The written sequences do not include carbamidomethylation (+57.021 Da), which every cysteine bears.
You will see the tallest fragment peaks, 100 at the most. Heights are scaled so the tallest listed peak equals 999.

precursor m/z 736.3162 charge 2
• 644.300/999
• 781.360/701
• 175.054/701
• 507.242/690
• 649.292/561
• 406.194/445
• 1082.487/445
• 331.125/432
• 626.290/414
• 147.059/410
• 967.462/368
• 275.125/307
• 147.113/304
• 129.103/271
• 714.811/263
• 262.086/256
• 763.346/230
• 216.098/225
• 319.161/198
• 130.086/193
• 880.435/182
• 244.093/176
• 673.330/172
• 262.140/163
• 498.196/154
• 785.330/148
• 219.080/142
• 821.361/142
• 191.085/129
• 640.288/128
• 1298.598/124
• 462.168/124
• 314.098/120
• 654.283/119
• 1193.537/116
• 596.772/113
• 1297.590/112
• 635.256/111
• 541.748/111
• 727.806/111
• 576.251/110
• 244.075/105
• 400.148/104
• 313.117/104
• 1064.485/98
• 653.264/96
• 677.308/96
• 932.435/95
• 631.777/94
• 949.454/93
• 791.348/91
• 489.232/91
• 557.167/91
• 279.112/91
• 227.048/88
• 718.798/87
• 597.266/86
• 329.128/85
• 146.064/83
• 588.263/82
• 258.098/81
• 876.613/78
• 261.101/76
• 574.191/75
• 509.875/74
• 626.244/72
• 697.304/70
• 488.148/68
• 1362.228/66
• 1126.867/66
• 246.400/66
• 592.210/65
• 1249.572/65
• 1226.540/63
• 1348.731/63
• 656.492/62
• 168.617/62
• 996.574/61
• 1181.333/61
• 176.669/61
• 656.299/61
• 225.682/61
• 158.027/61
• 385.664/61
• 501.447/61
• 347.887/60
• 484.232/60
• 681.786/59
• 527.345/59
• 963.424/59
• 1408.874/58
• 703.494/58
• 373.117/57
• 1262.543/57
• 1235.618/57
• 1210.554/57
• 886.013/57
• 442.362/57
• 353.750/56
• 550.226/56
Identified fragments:
  147.11 y1
  262.14 y2
  319.16 y3
  406.19 y4
  507.24 y5
  644.30 y6
  781.36 y7
  880.44 y8
  967.46 y9
  484.23 y9++
  1082.49 y10
  541.75 y10++
  1210.55 y11
  1297.59 y12
  649.29 y12++
  175.05 b1
  262.09 b2
  592.21 b5
  129.10 y1-H2O
  130.09 y1-NH3
  489.23 y5-H2O
  626.29 y6-H2O
  763.35 y7-H2O
  949.45 y9-H2O
  1064.49 y10-H2O
  596.77 y11-H2O++
  597.27 y11-NH3++
  640.29 y12-H2O++
  244.08 b2-H2O
  373.12 b3-NH3
  488.15 b4-NH3
  574.19 b5-H2O
  147.06 a1
  727.81 prec-NH3++
  216.10 int. SQ
  244.09 int. QD
  275.13 int. HH
  313.12 int. SQD-H2O
  331.13 int. SQD
  1298.60 y12 isotope
ID: (+43.01)-MSQDSVHHTSGDK [high, 99%]
Mods: carbamylation on the N-terminus
Calculated monoisotopic mass: 1470.6158 Da
Precursor error: +1.4 ppm
Matched intensity: 67%
Bond coverage: 12 of 12
Organism: Homo sapiens
Order not fixed by the main ion series: none

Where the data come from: Organism(s): Homo sapiens. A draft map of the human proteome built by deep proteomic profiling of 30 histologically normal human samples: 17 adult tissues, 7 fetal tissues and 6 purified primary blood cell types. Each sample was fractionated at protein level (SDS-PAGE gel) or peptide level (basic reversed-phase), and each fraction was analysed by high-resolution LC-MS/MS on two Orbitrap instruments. The protein sample was treated with trypsin for digestion. Fragmentation was done with HCD.